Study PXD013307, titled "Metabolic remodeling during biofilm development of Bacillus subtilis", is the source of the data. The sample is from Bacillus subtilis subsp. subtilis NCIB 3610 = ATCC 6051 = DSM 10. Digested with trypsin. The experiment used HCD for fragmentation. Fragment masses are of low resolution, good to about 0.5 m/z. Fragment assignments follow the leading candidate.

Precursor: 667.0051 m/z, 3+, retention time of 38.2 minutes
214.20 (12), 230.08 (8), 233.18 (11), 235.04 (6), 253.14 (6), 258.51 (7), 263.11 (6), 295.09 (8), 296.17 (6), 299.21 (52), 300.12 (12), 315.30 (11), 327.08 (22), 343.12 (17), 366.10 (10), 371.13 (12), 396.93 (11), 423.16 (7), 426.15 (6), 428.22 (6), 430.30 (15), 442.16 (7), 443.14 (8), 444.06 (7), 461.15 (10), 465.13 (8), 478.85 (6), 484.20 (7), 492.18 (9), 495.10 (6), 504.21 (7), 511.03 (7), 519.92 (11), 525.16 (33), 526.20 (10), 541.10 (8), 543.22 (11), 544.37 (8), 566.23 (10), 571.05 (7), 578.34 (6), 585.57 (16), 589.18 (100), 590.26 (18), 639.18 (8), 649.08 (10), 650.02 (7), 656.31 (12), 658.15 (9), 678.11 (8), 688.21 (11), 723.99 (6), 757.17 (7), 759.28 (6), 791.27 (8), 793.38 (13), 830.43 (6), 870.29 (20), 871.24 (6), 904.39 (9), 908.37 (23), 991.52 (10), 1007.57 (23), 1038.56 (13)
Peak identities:
492.18: y4
589.18: y5 +P
295.09: y5 2+
688.21: y6 +V
759.28: y7 +A
830.43: y8 +A
214.20: b2 +NV
443.14: b4 +TQ
757.17: b7 +GEQ
870.29: b8 +I
484.20: b9 2+ +P
1038.56: b10 +A
519.92: b10 2+
585.57: b11 2+ +M
656.31: b13 2+ +AA
426.15: b4-NH3
315.30: b3 or b6 2+
590.26: y5 isotope
871.24: b8 isotope
Interpretation: NVTQGEQIPAMAAVPPTM(ox)K
Estimated confidence: very strong
Elemental formula: C85H143N23O28S2; Monoisotopic mass: 1997.9914 Da; Explained intensity: 36%; Cleavages seen: 11 of 18; Protein match: Oligopeptide ABC transporter substrate-binding protein OppA (oppA, A0AAQ3IIV1); Location: 333-351; Order not fixed by the main ion series: N1-V2, T3-Q4, G5-Q7, P16-K19